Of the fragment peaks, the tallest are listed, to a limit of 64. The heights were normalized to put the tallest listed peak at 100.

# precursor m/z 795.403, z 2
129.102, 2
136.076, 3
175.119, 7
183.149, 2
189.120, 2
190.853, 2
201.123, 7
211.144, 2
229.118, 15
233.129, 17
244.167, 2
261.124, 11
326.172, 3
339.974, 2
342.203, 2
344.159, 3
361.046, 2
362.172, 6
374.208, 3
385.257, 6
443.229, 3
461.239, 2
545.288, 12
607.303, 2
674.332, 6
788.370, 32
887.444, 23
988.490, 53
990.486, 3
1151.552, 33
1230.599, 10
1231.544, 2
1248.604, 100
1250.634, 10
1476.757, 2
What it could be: {"IDLPYTVNEC[+57.0215]PIR": 0.99}
Calculated monoisotopic mass: 1588.7919 Da | Explained intensity: 92% | Cleavages seen: 10 of 12 | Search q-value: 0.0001 | Source protein: Uncharacterized protein LOC113503520 (LOC113503520, A0A7E5WKN4) | Protein's organism: Trichoplusia ni | Order not shown by the fragments: I1-D2, P11-I12
Annotated peaks: 1248.604: y10 | 988.490: y8 | 1151.552: y9 | 788.370: y6 | 887.444: y7 | 233.129: PY-CO internal | 229.118: b2 | 545.288: y4 | 261.124: PY internal | 1230.599: y10-H2O | 201.123: a2 | 175.119: y1 | 385.257: y3 | 674.332: y5 | 362.172: PYT internal | 344.159: PYT-H2O internal | 136.076: imm(Y) | 326.172: DLP internal | 374.208: LPY internal | 183.149: LP-CO internal | 342.203: b3 | 461.239: PYTV internal | 211.144: LP internal

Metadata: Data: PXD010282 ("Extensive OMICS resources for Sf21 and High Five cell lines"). The study's record names Spodoptera frugiperda and Trichoplusia ni. Sample details: strain: High Five; material: cells; extract: tryptic peptides, high pH reversed-phase prefractionated; method: MaxQuant Andromeda peak list, HCD FTMS. Digestion: trypsin. Fragments with a clear isotope pattern were recalculated as singly charged ions.